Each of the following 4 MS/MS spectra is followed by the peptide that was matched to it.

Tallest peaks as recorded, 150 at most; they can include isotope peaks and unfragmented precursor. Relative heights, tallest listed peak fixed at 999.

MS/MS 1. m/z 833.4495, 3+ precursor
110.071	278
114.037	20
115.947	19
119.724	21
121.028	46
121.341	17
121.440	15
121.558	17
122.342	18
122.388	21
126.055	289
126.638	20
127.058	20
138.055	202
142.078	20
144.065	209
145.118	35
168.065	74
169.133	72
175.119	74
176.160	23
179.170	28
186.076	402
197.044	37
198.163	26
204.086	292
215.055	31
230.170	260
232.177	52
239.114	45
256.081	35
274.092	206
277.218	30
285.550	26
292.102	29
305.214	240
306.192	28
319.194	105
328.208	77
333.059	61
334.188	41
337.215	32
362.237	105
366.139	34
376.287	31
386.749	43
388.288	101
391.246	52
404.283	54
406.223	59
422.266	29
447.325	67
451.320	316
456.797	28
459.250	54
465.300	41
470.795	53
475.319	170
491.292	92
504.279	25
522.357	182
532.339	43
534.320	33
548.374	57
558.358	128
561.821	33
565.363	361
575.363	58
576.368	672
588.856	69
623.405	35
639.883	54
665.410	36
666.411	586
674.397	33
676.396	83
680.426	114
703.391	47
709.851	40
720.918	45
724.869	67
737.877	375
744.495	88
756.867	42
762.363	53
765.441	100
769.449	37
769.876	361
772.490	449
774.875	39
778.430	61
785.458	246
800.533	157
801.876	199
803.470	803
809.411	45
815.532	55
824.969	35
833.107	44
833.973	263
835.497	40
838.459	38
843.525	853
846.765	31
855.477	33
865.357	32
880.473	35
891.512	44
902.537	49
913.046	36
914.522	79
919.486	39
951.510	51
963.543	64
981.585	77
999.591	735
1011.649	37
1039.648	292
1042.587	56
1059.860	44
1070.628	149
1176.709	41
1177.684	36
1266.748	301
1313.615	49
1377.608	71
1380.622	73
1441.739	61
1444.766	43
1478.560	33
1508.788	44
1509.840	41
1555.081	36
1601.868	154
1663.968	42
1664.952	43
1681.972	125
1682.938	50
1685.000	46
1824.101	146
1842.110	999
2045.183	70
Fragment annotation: y1 = 451.32, y2 = 565.36, y3 = 666.41, y4 = 803.47, y5 = 902.54, y6 = 999.59, y7 = 1070.63, y9 = 1266.75, b1 = 362.24, b2 = 475.32, b3 = 576.37, b5 = 772.49, b6 = 843.53, b8 = 1039.65, b9 = 1176.71, b9++ = 588.86, y4-H2O = 785.46, y6-H2O = 981.59, y6-H2O++ = 491.29, b3-H2O = 558.36, a2 = 447.33, a3 = 548.37, a5 = 744.50, a6 = 815.53, a8 = 1011.65, HexNAc fragment oxonium = 138.06, HexNAc fragment oxonium = 144.07, HexNAc-2H2O oxonium = 168.07, HexNAc-H2O oxonium = 186.08, HexNAc oxonium = 204.09, NeuAc-H2O oxonium = 274.09, Y0 = 1842.11, Y1 = 2045.18, internal HT = 239.11, internal PVH = 334.19, immonium H = 110.07, whole tag = 305.21
Leading candidate: (tmtpro)-GLTPVAPVHTNK(tmtpro) + O-linked sugar of composition HexNAc1Hex1NeuAc1 (+656.228 Da) (site open) (90%)

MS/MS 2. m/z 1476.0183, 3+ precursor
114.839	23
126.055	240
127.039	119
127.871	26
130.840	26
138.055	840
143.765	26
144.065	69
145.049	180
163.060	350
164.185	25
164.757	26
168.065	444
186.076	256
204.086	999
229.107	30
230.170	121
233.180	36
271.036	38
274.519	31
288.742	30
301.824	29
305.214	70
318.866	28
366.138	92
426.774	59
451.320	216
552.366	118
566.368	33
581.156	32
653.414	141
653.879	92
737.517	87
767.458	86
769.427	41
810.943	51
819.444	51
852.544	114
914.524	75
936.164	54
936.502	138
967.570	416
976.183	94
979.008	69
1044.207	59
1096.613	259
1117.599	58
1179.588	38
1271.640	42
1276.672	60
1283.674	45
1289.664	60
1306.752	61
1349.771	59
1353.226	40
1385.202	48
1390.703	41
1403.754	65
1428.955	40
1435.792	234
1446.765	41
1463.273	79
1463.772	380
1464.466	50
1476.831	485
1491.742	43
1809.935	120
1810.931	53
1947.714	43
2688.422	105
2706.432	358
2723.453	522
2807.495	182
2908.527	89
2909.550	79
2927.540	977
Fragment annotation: y1 = 451.32, y2 = 552.37, y3 = 653.41, y4 = 767.46, y5 = 914.52, b1 = 737.52, b2 = 852.54, b2++ = 426.77, b3 = 967.57, b4 = 1096.61, b6 = 1306.75, b6++ = 653.88, b7 = 1435.79, b9++ = 819.44, b11 = 1809.94, b12++ = 979.01, y9-NH3 = 1271.64, HexNAc fragment oxonium = 138.06, HexNAc fragment oxonium = 144.07, HexNAc-2H2O oxonium = 168.07, HexNAc-H2O oxonium = 186.08, HexNAc oxonium = 204.09, HexHexNAc oxonium = 366.14, Y1+++ = 976.18, Y1++ = 1463.77, Y0 = 2723.45, whole tag = 305.21, b11 13C = 1810.93
Leading candidate: (tmtpro)-K(tmtpro)DDEPLETTGDFN(HexNAc2Hex8)TTK(tmtpro) (90%)

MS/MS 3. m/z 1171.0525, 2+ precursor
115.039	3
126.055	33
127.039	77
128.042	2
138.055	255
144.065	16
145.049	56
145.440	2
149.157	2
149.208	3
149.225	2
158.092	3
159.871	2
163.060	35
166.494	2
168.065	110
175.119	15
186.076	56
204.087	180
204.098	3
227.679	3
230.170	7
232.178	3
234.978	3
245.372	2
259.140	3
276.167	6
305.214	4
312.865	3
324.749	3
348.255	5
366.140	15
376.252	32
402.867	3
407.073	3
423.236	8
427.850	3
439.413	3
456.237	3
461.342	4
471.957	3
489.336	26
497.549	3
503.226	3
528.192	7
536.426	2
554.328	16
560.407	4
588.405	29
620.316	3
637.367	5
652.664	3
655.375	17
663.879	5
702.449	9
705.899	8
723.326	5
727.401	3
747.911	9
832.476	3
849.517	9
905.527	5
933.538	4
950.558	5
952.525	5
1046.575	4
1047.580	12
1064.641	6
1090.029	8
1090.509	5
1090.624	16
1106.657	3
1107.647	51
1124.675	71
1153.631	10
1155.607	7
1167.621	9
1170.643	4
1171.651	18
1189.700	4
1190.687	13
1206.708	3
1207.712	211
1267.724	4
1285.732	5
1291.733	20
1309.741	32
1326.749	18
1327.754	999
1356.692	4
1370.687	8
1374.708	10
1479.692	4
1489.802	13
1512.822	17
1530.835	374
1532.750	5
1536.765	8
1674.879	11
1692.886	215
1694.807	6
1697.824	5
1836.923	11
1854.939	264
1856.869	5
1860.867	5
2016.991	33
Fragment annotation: y1 = 175.12, b1 = 376.25, b2 = 489.34, b3 = 588.41, HexNAc fragment oxonium = 138.06, HexNAc fragment oxonium = 144.07, HexNAc-2H2O oxonium = 168.07, HexNAc-H2O oxonium = 186.08, HexNAc oxonium = 204.09, HexHexNAc oxonium = 366.14, Y0 = 1124.68, Y1 = 1327.75, Y2 = 1530.84, Y3 = 1692.89, Y4 = 1854.94, Y5 = 2016.99, whole tag = 305.21
Leading candidate: (tmtpro)-ALVN(HexNAc2Hex5)FTR (90%)

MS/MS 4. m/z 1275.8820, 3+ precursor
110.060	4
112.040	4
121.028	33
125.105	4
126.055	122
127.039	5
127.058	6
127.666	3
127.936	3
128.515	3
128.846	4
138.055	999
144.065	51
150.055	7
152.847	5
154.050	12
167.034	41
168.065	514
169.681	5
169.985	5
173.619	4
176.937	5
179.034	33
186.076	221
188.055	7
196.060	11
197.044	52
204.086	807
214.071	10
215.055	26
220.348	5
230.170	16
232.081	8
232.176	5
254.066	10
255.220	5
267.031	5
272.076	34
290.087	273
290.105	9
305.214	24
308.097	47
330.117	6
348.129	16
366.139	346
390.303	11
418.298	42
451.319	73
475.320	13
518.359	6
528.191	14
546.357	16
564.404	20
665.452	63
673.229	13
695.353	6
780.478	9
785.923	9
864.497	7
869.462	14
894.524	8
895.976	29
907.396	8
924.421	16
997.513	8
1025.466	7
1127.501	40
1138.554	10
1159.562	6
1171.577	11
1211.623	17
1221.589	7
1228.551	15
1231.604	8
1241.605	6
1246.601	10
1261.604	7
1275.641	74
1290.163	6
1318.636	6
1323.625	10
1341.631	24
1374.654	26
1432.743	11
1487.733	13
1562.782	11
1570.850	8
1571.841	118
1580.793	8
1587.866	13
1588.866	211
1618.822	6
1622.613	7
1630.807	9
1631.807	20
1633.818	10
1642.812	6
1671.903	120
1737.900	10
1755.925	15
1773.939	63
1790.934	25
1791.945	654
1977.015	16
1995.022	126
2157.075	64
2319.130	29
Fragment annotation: y1 = 451.32, y2 = 564.40, y3 = 665.45, y8 = 1171.58, b1 = 418.30, b2 = 475.32, b3 = 546.36, b6 = 924.42, b8 = 1138.55, a1 = 390.30, HexNAc fragment oxonium = 138.06, HexNAc fragment oxonium = 144.07, HexNAc-2H2O oxonium = 168.07, HexNAc-H2O oxonium = 186.08, HexNAc oxonium = 204.09, NeuGc-H2O oxonium = 290.09, NeuGc oxonium = 308.10, HexHexNAc oxonium = 366.14, Hex2HexNAc oxonium = 528.19, Y0 = 1588.87, Y1 = 1791.95, Y2 = 1995.02, Y3 = 2157.08, Y4 = 2319.13, whole tag = 305.21
Leading candidate: [+304.2071]-LGAC[+45.9877]N[+2236.7623]DTLK[+304.2071] (90%)

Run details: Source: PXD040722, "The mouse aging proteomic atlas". The sample material stems from Mus musculus. Protease used: trypsin. Recorded on Orbitrap Fusion Lumos.